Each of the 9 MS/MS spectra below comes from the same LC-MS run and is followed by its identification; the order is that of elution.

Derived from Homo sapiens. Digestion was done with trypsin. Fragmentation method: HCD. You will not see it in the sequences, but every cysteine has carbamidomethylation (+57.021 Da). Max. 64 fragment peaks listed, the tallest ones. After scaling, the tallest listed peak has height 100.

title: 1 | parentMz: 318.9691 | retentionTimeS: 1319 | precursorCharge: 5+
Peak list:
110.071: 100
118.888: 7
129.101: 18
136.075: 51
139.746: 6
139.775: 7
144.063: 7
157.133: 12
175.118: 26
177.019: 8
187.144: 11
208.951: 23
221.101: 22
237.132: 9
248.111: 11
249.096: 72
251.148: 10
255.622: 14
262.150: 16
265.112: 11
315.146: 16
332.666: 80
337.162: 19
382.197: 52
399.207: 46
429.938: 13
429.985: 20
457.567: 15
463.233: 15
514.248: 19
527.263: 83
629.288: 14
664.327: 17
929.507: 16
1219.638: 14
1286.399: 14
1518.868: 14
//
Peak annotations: 175.12 [y1 +R], 262.15 [y2 +S], 399.21 [y3 +H], 527.26 [y4 +Q], 664.33 [y5 +H], 332.67 [y5(2+)], 382.20 [y6(2+) +V], 514.25 [y8(2+) +TY], 255.62 [y4-NH3(2+)], 157.13 [a2], 237.13 [VH internal], 251.15 [HI internal], 337.16 [AQH internal], 110.07 [H immonium], 136.08 [Y immonium]
Top hit: LAQHITYVHQHSR isolated at M+1 (confidence 90%)
Mods: none
Theoretical neutral mass: 1588.8223 Da
Protein's organism: Homo sapiens
Order not fixed by the main ion series: L1-I5, T6-Y7

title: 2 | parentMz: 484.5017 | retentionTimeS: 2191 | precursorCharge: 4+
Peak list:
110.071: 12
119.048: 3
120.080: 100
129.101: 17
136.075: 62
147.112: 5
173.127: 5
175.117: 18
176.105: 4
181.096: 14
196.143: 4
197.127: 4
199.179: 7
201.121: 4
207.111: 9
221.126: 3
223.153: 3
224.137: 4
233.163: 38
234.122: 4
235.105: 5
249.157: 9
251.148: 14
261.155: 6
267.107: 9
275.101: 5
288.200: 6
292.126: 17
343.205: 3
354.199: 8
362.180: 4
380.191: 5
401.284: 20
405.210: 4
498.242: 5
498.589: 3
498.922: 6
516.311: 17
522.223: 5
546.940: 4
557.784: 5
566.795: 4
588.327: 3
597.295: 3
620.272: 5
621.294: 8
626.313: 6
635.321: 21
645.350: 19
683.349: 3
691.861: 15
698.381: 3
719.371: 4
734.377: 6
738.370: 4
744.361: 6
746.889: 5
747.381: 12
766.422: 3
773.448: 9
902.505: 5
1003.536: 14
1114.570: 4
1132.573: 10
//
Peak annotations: 175.12 [y1 +R], 288.20 [y2 +I], 401.28 [y3 +L], 516.31 [y4 +D], 645.35 [y5 +E], 773.45 [y6 +K], 1003.54 [y8 +TE], 1132.57 [y9 +E], 566.80 [y9(2+)], 635.32 [y10(2+) +H], 691.86 [y11(2+) +L], 261.16 [b2 +FL], 1114.57 [y9-H2O], 557.78 [y9-H2O(2+)], 626.31 [y10-H2O(2+)], 683.35 [y11-NH3(2+)], 746.89 [y12-H2O(2+)], 747.38 [y12-NH3(2+)], 233.16 [a2], 223.15 [LH-CO internal], 251.15 [LH internal], 267.11 [HE internal], 292.13 [YQ internal], 362.18 [LHE-H2O internal], 380.19 [LHE internal], 405.21 [LYQ internal], 110.07 [H immonium], 120.08 [F immonium], 136.08 [Y immonium]
Top hit: FLYQLHETEKEDLIR isolated at M+1 (confidence 90%)
Mods: none
Theoretical neutral mass: 1932.9945 Da
Protein's organism: Homo sapiens
Order not fixed by the main ion series: F1-L2, Y3-Q4, T8-E9

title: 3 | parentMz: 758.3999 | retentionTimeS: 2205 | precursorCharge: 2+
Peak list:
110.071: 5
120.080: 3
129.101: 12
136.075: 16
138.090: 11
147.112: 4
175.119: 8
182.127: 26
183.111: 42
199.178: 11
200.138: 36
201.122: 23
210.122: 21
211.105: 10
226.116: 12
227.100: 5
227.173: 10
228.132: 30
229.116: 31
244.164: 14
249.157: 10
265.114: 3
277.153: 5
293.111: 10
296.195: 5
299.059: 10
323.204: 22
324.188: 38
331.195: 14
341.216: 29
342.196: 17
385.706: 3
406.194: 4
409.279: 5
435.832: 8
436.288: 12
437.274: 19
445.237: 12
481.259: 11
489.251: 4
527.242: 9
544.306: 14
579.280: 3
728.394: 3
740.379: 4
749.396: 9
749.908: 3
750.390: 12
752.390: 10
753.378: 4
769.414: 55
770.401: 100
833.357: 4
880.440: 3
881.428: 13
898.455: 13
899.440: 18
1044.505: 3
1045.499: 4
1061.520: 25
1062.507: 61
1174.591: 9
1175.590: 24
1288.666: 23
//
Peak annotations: 147.11 [y1 +K], 244.16 [y2 +P], 331.20 [y3 +S], 445.24 [y4 +N], 544.31 [y5 +V], 770.40 [y7 +PQ(+0.98)], 385.71 [y7(2+)], 899.44 [y8 +E], 1062.51 [y9 +Y], 1175.59 [y10 +L], 1288.67 [y11 +L], 228.13 [b2 +QV], 341.22 [b3 +L], 129.10 [y1-H2O], 752.39 [y7-H2O], 753.38 [y7-NH3], 881.43 [y8-H2O], 210.12 [b2-H2O], 211.11 [b2-NH3], 323.20 [b3-H2O], 324.19 [b3-NH3], 436.29 [b4-H2O], 437.27 [b4-NH3], 728.39 [b6-H2O], 200.14 [a2], 749.40 [prec-H2O(2+)], 199.18 [LL-CO internal], 201.12 [Q(+0.98)V-CO internal], 227.10 [EP internal], 227.17 [LL internal], 229.12 [Q(+0.98)V internal], 249.16 [LY-CO internal], 265.11 [YE-CO internal], 277.15 [LY internal], 293.11 [YE internal], 406.19 [LYE internal], 527.24 [PQ(+0.98)VNS internal], 136.08 [Y immonium]
Top hit: QVLLYEPQ(+0.98)VNSPK (confidence 99%)
Mods: deamidation on Q8
Theoretical neutral mass: 1514.7981 Da
Protein's organism: Homo sapiens
Order not fixed by the main ion series: Q1-V2, P7-Q8

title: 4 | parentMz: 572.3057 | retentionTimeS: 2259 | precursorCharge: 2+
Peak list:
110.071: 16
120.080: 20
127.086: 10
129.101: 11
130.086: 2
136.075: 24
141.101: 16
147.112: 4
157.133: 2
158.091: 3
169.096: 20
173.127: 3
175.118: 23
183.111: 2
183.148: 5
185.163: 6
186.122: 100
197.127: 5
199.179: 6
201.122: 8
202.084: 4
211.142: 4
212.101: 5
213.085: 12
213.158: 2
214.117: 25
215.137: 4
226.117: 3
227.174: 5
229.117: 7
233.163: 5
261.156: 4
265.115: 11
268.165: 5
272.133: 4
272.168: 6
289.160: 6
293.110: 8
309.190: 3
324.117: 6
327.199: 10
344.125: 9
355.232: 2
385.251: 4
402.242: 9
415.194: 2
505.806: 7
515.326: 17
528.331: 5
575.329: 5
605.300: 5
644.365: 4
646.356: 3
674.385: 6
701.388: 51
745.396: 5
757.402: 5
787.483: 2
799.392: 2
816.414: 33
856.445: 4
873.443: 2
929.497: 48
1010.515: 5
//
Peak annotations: 175.12 [y1 +R], 289.16 [y2 +N], 402.24 [y3 +L], 515.33 [y4 +L], 644.37 [y5 +E], 701.39 [y6 +G], 816.41 [y7 +D], 929.50 [y8 +L], 214.12 [b2 +NV], 327.20 [b3 +L], 158.09 [y1-NH3], 272.13 [y2-NH3], 799.39 [y7-NH3], 309.19 [b3-H2O], 186.12 [a2], 185.16 [VL-CO internal], 199.18 [LL-CO internal], 201.12 [LD-CO internal], 213.16 [VL internal], 227.17 [LL internal], 229.12 [LD internal]
Top hit: NVLDGELLNR isolated at M+1 (confidence 90%)
Mods: none
Theoretical neutral mass: 1141.6091 Da
Protein's organism: Homo sapiens
Order not fixed by the main ion series: N1-V2

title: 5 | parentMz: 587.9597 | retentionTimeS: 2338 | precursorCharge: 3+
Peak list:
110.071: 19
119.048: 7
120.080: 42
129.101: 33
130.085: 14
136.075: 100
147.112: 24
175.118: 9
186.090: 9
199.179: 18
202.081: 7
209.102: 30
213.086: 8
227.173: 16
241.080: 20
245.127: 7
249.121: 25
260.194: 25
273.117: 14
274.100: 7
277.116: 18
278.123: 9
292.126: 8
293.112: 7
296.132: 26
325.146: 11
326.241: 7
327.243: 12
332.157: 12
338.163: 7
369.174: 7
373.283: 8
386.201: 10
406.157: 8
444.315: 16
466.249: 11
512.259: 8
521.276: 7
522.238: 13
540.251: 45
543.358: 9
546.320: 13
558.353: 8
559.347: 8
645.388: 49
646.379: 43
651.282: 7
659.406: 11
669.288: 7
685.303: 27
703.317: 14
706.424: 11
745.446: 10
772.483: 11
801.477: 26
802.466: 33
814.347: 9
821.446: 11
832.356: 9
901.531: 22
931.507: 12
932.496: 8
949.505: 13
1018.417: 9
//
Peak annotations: 147.11 [y1 +K], 260.19 [y2 +L], 373.28 [y3 +L], 444.32 [y4 +A], 558.35 [y5 +N], 645.39 [y6 +S], 801.48 [y8 +GV], 209.10 [b2 +AH], 296.13 [b3 +S], 540.25 [b5 +PF], 703.32 [b6 +Y], 832.36 [b7 +Q(+0.98)], 1018.42 [b9 +EG], 129.10 [y1-H2O], 130.09 [y1-NH3], 521.28 [y10-H2O(2+)], 278.12 [b3-H2O], 522.24 [b5-H2O], 685.30 [b6-H2O], 814.35 [b7-H2O], 512.26 [a5], 199.18 [LL-CO internal], 202.08 [SN internal], 227.17 [LL internal], 245.13 [PF internal], 273.12 [SNA internal], 293.11 [YQ(+0.98) internal], 332.16 [SPF internal], 386.20 [SNAL internal], 110.07 [H immonium], 120.08 [F immonium], 136.08 [Y immonium]
Top hit: AHSPFYQ(+0.98)EGVSNALLK (confidence 95%)
Mods: deamidation on Q7
Theoretical neutral mass: 1760.8733 Da
Protein's organism: Homo sapiens
Order not fixed by the main ion series: A1-H2, P4-F5

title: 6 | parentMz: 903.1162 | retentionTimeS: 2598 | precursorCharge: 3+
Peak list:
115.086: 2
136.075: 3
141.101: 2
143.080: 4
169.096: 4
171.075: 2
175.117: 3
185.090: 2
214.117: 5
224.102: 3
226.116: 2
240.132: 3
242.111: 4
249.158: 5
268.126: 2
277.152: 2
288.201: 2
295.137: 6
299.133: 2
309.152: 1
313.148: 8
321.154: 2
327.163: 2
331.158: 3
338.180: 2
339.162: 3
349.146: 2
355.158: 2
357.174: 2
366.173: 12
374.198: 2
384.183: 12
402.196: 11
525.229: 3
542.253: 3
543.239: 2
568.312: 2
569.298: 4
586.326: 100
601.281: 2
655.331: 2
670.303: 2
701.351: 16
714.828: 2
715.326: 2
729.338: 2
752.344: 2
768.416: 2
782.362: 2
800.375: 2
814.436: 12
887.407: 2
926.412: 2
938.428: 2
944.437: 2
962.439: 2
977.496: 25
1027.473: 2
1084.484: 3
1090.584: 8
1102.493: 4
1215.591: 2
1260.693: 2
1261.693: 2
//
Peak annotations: 175.12 [y1 +R], 288.20 [y2 +L], 586.33 [y5 +PSN], 701.35 [y6 +D], 814.44 [y7 +I], 977.50 [y8 +Y], 1090.58 [y9 +I], 1260.69 [y11 +GL], 143.08 [b2 +AA], 331.16 [b4 +ST], 402.20 [b5 +A], 962.44 [b11], 568.31 [y5-H2O], 569.30 [y5-NH3], 313.15 [b4-H2O], 384.18 [b5-H2O], 115.09 [a2], 374.20 [a5], 141.10 [AP-CO internal], 169.10 [AP internal], 185.09 [PS internal], 240.13 [PAA internal], 249.16 [IY-CO internal], 277.15 [IY internal], 299.13 [PSN internal], 327.16 [PAAS internal], 357.17 [STAP internal], 136.08 [Y immonium], 1261.69 [y11 M+1]
Top hit: AASTAPSSTSTPAASSAGLIYIDPSNLR isolated at M+1 (confidence 90%)
Mods: none
Theoretical neutral mass: 2705.3508 Da
Protein's organism: Homo sapiens
Order not fixed by the main ion series: S3-T4, P6-T11, P12-A17, G18-L19, P24-N26

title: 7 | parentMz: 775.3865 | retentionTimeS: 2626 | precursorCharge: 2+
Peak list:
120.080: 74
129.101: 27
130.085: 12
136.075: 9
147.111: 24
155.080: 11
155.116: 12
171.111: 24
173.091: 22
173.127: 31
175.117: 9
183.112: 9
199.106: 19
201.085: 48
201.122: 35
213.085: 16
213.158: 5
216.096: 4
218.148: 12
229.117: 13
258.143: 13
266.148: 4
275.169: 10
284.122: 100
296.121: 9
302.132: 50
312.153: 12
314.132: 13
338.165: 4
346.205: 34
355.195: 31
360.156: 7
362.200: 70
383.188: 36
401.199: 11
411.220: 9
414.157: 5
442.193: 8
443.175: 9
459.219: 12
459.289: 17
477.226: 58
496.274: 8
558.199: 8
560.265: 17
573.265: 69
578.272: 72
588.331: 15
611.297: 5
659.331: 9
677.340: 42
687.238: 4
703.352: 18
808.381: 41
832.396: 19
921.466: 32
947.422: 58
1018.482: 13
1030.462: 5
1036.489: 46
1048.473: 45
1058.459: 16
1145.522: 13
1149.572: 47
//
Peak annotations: 147.11 [y1 +K], 275.17 [y2 +Q], 362.20 [y3 +S], 477.23 [y4 +N(+0.98)], 578.27 [y5 +T], 677.34 [y6 +V], 808.38 [y7 +M], 921.47 [y8 +L], 1036.49 [y9 +D], 1149.57 [y10 +L], 201.09 [b2 +AE], 302.13 [b3 +T], 401.20 [b4 +V], 129.10 [y1-H2O], 130.09 [y1-NH3], 258.14 [y2-NH3], 459.22 [y4-H2O], 560.27 [y5-H2O], 659.33 [y6-H2O], 1018.48 [y9-H2O], 284.12 [b3-H2O], 383.19 [b4-H2O], 496.27 [b5-H2O], 611.30 [b6-H2O], 173.09 [a2], 173.13 [TV-CO internal], 183.11 [TV-H2O internal], 201.12 [TV internal], 213.16 [VL internal], 216.10 [SQ internal], 229.12 [LD internal], 360.16 [DLM internal]
Top hit: AETVLDLMVTN(+0.98)SQK (confidence 99%)
Mods: deamidation on N11
Theoretical neutral mass: 1548.7705 Da
Protein's organism: Homo sapiens
Order not fixed by the main ion series: A1-E2

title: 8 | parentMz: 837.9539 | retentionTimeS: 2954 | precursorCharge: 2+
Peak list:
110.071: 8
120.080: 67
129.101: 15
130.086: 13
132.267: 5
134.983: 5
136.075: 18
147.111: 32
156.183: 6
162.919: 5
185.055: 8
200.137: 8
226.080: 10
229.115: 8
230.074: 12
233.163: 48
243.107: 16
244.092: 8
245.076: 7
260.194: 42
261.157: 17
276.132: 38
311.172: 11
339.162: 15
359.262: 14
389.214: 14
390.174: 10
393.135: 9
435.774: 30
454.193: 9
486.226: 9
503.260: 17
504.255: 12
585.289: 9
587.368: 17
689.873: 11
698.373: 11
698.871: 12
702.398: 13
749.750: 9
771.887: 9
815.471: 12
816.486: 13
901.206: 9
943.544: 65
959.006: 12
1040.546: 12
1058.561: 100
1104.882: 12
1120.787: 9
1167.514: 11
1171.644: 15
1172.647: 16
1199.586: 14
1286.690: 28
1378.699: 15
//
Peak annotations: 147.11 [y1 +K], 260.19 [y2 +L], 359.26 [y3 +V], 587.37 [y5 +EV], 702.40 [y6 +D], 815.47 [y7 +L], 943.54 [y9 +GA], 1058.56 [y10 +D], 1171.64 [y11 +L], 261.16 [b2 +IF], 389.21 [b3 +Q], 503.26 [b4 +N], 129.10 [y1-H2O], 130.09 [y1-NH3], 1040.55 [y10-H2O], 698.37 [y13-H2O(2+)], 486.23 [b4-NH3], 233.16 [a2], 229.12 [LD internal], 243.11 [QN internal], 244.09 [DGA internal], 245.08 [DE internal], 276.13 [FQ internal], 390.17 [FQN internal], 120.08 [F immonium], 698.87 [y13-H2O(2+) M+1], 1172.65 [y11 M+1]
Top hit: IFQNLDGALDEVVLK isolated at M+1 (confidence 90%)
Mods: none
Theoretical neutral mass: 1672.9036 Da
Protein's organism: Homo sapiens
Order not fixed by the main ion series: I1-F2, G7-A8, E11-V12

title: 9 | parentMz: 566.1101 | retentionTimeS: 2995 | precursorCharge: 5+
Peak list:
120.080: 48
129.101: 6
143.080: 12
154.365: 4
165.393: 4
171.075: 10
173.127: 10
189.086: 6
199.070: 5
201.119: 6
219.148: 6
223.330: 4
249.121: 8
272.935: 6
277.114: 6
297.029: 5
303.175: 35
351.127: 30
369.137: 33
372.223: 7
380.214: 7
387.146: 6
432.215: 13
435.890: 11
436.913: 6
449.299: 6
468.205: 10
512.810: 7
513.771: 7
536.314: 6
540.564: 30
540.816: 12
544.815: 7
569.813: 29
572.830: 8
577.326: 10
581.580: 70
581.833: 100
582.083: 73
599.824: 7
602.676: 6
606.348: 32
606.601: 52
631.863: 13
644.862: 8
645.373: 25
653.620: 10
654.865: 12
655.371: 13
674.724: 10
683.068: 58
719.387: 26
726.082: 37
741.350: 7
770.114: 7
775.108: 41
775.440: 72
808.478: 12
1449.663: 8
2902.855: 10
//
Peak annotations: 303.18 [y2 +QR], 432.22 [y3 +E], 741.35 [y6 +PPD], 569.81 [y9(2+) +LKR], 380.21 [y9(3+)], 654.87 [y11(2+) +GI], 436.91 [y11(3+)], 719.39 [y12(2+) +E], 602.68 [y15(3+) +RIV], 645.37 [y16(3+) +K], 683.07 [y17(3+) +L], 726.08 [y18(3+) +E], 775.11 [y19(3+) +F], 199.07 [b2-H2O], 387.15 [b4-H2O], 189.09 [a2], 120.08 [F immonium], 655.37 [y11(2+) M+1], 775.44 [y19(3+) M+1]
Top hit: ESSTVFELKRIVEGILKRPPDEQR (confidence 90%)
Mods: none
Theoretical neutral mass: 2825.5399 Da
Protein's organism: Homo sapiens
Order not fixed by the main ion series: E1-V5, R10-V12, G14-I15, L16-R18, P19-D21, Q23-R24